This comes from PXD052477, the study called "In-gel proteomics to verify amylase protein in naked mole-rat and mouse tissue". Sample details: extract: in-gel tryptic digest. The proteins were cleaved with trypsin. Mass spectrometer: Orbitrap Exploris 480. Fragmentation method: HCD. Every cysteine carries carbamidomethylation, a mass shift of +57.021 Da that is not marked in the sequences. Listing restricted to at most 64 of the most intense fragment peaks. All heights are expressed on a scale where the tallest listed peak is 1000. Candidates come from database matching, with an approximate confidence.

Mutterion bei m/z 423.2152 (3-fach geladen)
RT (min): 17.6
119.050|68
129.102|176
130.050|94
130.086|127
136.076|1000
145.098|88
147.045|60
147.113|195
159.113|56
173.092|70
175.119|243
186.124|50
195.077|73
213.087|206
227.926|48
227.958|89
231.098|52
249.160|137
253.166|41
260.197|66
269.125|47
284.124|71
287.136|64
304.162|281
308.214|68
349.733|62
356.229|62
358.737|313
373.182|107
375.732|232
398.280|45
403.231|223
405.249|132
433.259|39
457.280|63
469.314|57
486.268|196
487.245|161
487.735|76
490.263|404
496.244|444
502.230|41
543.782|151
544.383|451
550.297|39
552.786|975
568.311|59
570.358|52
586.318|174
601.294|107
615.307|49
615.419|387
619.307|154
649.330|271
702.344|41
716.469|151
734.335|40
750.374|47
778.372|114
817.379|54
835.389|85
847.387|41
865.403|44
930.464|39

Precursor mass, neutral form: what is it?
Result 1266.624 Da; calc: (m/z − 1.00728) × 3.

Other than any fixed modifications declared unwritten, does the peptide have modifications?
No.

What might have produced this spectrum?
- YLRTDESVER [confident, 99%]

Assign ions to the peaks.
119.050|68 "?"
129.102|176 "?"
130.050|94 "?"
130.086|127 "?"
136.076|1000 "Y immonium"
145.098|88 "?"
147.045|60 "?"
147.113|195 "?"
159.113|56 "?"
173.092|70 "?"
175.119|243 "y1"
186.124|50 "?"
195.077|73 "?"
213.087|206 "?"
227.926|48 "?"
227.958|89 "?"
231.098|52 "?"
249.160|137 "a2"
253.166|41 "?"
260.197|66 "?"
269.125|47 "?"
284.124|71 "?"
287.136|64 "y2-NH3"
304.162|281 "y2"
308.214|68 "?"
349.733|62 "?"
356.229|62 "?"
358.737|313 "?"
373.182|107 "internal RTD"
375.732|232 "?"
398.280|45 "?"
403.231|223 "y3"
405.249|132 "?"
433.259|39 "b3"
457.280|63 "?"
469.314|57 "?"
486.268|196 "internal LRTD"
487.245|161 "y8-H2O(2+)"
487.735|76 "y8-NH3(2+)"
490.263|404 "y4"
496.244|444 "y8(2+)"
502.230|41 "?"
543.782|151 "y9-H2O(2+)"
544.383|451 "?"
550.297|39 "?"
552.786|975 "y9(2+)"
568.311|59 "?"
570.358|52 "?"
586.318|174 "?"
601.294|107 "y5-H2O"
615.307|49 "?"
615.419|387 "?"
619.307|154 "y5"
649.330|271 "b5"
702.344|41 "?"
716.469|151 "?"
734.335|40 "y6"
750.374|47 "a6"
778.372|114 "b6"
817.379|54 "y7-H2O"
835.389|85 "y7"
847.387|41 "b7-H2O"
865.403|44 "b7"
930.464|39 "?"

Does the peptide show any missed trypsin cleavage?
1 missed: after R3.